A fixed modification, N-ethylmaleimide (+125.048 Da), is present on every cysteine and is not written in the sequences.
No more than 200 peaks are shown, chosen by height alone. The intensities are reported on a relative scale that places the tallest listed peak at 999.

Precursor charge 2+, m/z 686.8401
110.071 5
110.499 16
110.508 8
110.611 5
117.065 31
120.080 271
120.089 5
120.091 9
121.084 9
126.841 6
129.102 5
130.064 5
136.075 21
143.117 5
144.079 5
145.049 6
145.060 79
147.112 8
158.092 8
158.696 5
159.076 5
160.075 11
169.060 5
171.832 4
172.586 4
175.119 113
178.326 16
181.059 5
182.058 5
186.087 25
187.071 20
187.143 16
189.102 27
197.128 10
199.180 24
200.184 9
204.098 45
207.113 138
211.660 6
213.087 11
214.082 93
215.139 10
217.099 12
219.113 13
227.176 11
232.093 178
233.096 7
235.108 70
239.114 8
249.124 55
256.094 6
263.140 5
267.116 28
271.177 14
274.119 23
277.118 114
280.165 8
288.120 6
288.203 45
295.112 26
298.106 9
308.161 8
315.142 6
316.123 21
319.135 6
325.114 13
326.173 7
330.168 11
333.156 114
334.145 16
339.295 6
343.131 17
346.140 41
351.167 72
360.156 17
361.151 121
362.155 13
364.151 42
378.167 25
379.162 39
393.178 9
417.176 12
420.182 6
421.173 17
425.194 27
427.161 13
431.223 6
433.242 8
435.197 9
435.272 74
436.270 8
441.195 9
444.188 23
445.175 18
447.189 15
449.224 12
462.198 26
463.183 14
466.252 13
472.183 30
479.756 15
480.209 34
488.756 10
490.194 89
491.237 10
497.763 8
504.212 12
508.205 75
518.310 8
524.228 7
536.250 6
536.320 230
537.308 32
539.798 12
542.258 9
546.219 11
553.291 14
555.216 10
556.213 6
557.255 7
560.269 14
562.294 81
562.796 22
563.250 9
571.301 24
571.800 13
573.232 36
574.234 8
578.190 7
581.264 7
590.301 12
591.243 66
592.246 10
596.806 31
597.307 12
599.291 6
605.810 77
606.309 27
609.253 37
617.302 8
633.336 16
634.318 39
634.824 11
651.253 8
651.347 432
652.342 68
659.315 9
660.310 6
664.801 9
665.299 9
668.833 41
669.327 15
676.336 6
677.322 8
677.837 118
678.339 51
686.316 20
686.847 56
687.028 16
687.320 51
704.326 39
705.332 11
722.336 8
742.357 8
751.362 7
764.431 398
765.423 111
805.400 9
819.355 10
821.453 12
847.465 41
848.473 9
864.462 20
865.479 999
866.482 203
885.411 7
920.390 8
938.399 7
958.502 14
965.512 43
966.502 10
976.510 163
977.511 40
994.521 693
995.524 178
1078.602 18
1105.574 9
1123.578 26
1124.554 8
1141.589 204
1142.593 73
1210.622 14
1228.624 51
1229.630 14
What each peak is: 175.119 [y(1) +R], 288.203 [y(2) +L], 435.272 [y(3) +F], 536.320 [y(4) +T], 651.347 [y(5) +D], 764.431 [y(6) +L], 865.479 [y(7) +T], 433.242 [y(7)++], 994.521 [y(8) +E], 497.763 [y(8)++], 1141.589 [y(9) +F], 571.301 [y(9)++], 1228.624 [y(10) +S], 145.060 [b(2) +SG], 232.093 [b(3) +S], 379.162 [b(4) +F], 508.205 [b(5) +E], 609.253 [b(6) +T], 722.336 [b(7) +L], 158.092 [y(1)-NH3], 271.177 [y(2)-NH3], 518.310 [y(4)-H2O], 633.336 [y(5)-H2O], 634.318 [y(5)-NH3], 847.465 [y(7)-H2O], 976.510 [y(8)-H2O], 488.756 [y(8)-H2O++], 1123.578 [y(9)-H2O], 1124.554 [y(9)-NH3], 562.294 [y(9)-H2O++], 1210.622 [y(10)-H2O], 605.810 [y(10)-H2O++], 214.082 [b(3)-H2O], 361.151 [b(4)-H2O], 490.194 [b(5)-H2O], 591.243 [b(6)-H2O], 704.326 [b(7)-H2O], 819.355 [b(8)-H2O], 117.065 [a(2)], 204.098 [a(3)], 351.167 [a(4)], 480.209 [a(5)], 677.837 [prec-H2O++], 187.143 [internal TL-CO], 197.128 [internal TL-H2O], 207.113 [internal SF-CO], 215.139 [internal TL], 217.099 [internal SF-H2O], 235.108 [internal SF], 249.124 [internal TF], 277.118 [internal FE], 330.168 [internal TLD], 346.140 [internal SFE-H2O], 360.156 [internal FET-H2O], 364.151 [internal SFE], 378.167 [internal FET], 421.173 [internal GSFE], 120.080 [Imm-F], 121.084 [Imm-F 13C], 233.096 [b(3) 13C], 362.155 [b(4)-H2O 13C], 562.796 [y(9)-H2O++ 13C], 571.800 [y(9)++ 13C], 592.246 [b(6)-H2O 13C], 606.309 [y(10)-H2O++ 13C], 678.339 [prec-H2O++ 13C], 705.332 [b(7)-H2O 13C], 848.473 [y(7)-H2O 13C], 866.482 [y(7) 13C], 977.511 [y(8)-H2O 13C], 995.524 [y(8) 13C], 1142.593 [y(9) 13C], 1229.630 [y(10) 13C]
Candidate sequences:
* SGSFETLDTFLR, 99%
PTMs: none; Intensity explained: 78%; Residues whose order the peaks leave open: S1-G2

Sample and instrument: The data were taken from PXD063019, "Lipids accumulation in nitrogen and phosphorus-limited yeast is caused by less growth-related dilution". The study's record names Yarrowia lipolytica and Rhodotorula toruloides. Recorded for this sample: strain: IFO0880; material: cells; method: label-free data-dependent acquisition, Orbitrap Fusion Lumos. Protein cleavage by trypsin. Fragmentation = HCD.